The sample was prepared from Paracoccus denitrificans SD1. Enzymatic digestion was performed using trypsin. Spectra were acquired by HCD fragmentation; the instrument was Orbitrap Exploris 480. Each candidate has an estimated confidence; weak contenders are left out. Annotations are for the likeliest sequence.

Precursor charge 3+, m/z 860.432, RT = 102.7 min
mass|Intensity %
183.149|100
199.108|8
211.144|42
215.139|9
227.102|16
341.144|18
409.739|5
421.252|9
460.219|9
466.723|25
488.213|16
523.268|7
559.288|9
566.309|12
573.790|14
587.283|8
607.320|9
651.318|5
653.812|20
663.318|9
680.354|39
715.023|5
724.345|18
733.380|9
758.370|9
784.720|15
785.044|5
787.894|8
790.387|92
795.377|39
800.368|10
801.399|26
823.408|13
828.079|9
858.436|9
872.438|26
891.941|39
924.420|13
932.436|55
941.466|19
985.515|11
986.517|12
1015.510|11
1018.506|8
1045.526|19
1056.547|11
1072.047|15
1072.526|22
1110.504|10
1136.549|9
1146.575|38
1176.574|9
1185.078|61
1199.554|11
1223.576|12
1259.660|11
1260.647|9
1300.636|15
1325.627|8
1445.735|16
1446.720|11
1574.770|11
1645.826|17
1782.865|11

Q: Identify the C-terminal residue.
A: Arginine, i.e. R.

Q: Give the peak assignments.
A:
ion	m/z
a_2	183.149
internal-PE-28	199.108
b_2	211.144
internal-IT	215.139
internal-PE	227.102
internal-PEN	341.144
y_7^2	466.723
internal-PENF	488.213
y_8^2	523.268
y_4	566.309
y_9^2	573.790
internal-PENFV	587.283
y_5-17	663.318
y_5	680.354
internal-PENFVH	724.345
y_12^2	787.894
y_19^3	790.387
y_6	795.377
y_13^2	823.408
y_20^3	828.079
y_14^2	891.941
y_7	932.436
y_15^2	941.466
y_8	1045.526
y_17^2	1072.047
y_18^2	1136.549
y_9	1146.575
y_19-17^2	1176.574
y_19^2	1185.078
y_10	1259.660
y_11	1445.735
y_12	1574.770
y_13	1645.826
y_14	1782.865

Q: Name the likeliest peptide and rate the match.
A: PLPENFVHAEWITLHDNPFFR [very high, 99%]